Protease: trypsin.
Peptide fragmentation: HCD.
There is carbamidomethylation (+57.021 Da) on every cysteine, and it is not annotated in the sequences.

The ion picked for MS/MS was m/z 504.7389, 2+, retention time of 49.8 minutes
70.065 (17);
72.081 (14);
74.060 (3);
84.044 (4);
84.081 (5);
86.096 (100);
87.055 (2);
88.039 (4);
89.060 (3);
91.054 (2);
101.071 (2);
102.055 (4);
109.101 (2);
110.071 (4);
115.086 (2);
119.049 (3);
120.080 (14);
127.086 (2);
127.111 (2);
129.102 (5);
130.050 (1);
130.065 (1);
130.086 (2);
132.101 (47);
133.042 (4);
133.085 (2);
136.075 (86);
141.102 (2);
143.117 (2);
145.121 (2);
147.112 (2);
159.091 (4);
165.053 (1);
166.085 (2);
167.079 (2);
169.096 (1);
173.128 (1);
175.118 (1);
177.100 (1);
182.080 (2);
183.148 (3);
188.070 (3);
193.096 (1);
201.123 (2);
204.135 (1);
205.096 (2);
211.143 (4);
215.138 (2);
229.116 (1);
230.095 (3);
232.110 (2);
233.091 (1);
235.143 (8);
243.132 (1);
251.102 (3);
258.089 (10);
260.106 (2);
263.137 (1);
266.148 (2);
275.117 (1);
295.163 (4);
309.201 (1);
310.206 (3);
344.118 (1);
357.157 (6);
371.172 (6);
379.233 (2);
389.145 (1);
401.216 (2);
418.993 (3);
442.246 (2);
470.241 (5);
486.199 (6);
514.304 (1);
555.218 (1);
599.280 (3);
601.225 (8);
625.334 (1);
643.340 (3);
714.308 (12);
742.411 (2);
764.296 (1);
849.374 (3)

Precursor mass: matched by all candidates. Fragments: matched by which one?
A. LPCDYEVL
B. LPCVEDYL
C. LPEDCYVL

Choice B (LPCVEDYL). Match counts for b and y ions: 4 for A, 7 for B and 2 for C.

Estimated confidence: strong, 95%
Assignments: 132.10 y1, 295.16 y2, 211.14 b2, 371.17 b3, 470.24 b4, 599.28 b5, 714.31 b6, 183.15 a2, 442.25 a4, 201.12 int. VE-CO, 229.12 int. VE, 230.10 int. PC-CO, 232.11 int. CV-CO, 258.09 int. PC, 260.11 int. CV, 357.16 int. PCV, 389.15 int. CVE, 486.20 int. PCVE, 601.23 int. PCVED, 70.07 imm P, 72.08 imm V, 84.04 imm E-H2O, 86.10 imm L/I, 88.04 imm D, 102.06 imm E, 133.04 imm C(cam), 136.08 imm Y